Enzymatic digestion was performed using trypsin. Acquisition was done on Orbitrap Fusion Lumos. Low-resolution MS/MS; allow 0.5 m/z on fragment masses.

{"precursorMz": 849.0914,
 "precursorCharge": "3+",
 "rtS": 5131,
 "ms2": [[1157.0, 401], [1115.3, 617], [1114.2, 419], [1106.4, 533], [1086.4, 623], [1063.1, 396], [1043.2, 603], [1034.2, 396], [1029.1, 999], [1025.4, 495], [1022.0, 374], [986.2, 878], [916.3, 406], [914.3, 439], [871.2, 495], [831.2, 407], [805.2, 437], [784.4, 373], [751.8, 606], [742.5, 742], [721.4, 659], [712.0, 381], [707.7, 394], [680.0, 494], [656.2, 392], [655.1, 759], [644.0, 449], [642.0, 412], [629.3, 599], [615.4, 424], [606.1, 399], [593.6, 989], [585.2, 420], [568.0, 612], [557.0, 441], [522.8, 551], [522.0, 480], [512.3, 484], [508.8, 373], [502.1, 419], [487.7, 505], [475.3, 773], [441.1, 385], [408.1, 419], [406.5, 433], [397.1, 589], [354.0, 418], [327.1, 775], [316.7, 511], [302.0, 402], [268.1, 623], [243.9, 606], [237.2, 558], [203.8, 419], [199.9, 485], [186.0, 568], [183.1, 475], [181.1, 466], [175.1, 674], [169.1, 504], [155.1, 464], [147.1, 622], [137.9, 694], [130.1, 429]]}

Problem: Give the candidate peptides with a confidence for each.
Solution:
  RQAEGLSEDGAAM[Oxidation]AVEPTQIQLSK [0.95]

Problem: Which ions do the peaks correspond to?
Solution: y1 (147.1), y4 (475.3), b6 (655.1), b6 isotope (656.2), y14 2+ or b15 2+ (751.8), b8 (871.2), y8 (914.3), b9 (986.2), b10 or y9 (1043.2), b11 (1114.2)